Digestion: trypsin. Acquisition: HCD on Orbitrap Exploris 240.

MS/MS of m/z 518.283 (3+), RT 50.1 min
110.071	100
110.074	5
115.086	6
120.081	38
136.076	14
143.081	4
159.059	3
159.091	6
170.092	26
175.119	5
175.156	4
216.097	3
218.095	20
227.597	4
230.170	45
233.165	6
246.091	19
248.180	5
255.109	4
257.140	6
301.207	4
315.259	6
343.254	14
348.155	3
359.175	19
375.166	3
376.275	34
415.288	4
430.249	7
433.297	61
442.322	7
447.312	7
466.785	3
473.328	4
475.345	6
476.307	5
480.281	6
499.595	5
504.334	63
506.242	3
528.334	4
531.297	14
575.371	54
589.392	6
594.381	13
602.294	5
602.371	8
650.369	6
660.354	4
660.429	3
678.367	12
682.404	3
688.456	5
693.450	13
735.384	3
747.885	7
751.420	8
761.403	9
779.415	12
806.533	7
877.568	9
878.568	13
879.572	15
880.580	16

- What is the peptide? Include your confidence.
  1) NMLFSGTNIAAGK[+229.1629], probability 99%

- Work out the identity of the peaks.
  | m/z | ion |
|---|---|
| 120.081 | imm(F) |
| 218.095 | a2 |
| 230.170 | cleaved tag |
| 246.091 | b2 |
| 359.175 | b3 |
| 376.275 | y1 |
| 415.288 | y2-H2O |
| 433.297 | y2 |
| 504.334 | y3 |
| 506.242 | b4 |
| 575.371 | y4 |
| 688.456 | y5 |

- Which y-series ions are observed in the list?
  y1, y2, y3, y4 and y5.